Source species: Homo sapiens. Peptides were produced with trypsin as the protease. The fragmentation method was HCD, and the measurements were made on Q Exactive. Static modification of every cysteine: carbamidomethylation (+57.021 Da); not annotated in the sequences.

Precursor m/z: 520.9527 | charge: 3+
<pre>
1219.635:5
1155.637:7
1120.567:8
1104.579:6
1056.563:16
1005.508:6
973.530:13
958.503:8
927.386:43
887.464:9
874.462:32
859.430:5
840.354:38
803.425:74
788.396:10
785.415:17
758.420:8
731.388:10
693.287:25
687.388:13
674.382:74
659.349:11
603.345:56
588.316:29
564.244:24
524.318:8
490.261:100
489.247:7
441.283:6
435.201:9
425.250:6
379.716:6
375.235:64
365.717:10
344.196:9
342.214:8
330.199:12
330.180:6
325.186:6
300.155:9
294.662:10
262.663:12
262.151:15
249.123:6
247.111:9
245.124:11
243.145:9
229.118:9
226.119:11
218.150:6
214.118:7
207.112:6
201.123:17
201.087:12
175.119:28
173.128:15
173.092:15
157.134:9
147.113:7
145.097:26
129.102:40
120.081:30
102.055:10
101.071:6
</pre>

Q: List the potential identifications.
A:
#1 VNKVM(+15.99)VAEALDISR	0.99

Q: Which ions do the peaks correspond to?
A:
* 102.055 = immonium E
* 173.092 = int(AE-CO)
* 173.128 = int(IS-CO)
* 175.119 = y_1
* 201.087 = int(AE)
* 201.123 = int(IS)
* 214.118 = b_2
* 229.118 = int(LD)
* 243.145 = int(NK)
* 245.124 = y_2-NH3
* 247.111 = int(VM(+15.99))
* 262.151 = y_2
* 294.662 = b_5++
* 300.155 = int(VAE)
* 325.186 = b_3-NH3
* 342.214 = b_3
* 344.196 = b_6++
* 375.235 = y_3
* 379.716 = b_7++
* 441.283 = b_4
* 489.247 = int(NKVM(+15.99))
* 490.261 = y_4
* 524.318 = b_5-CH4SO
* 588.316 = b_5
* 603.345 = y_5
* 674.382 = y_6
* 687.388 = b_6
* 731.388 = y_13++
* 758.420 = b_7
* 785.415 = y_7-H2O
* 803.425 = y_7
* 874.462 = y_8
* 887.464 = b_8
* 958.503 = b_9
* 973.530 = y_9
* 1056.563 = y_10-CH4SO
* 1120.567 = y_10
* 1155.637 = y_11-CH4SO
* 1219.635 = y_11

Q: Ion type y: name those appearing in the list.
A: y1, y2, y3, y4, y5, y6, y7, y8, y9, y10, y11 and y13.

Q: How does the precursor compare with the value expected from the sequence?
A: Computed m/z 520.9520, giving +1.4 ppm error.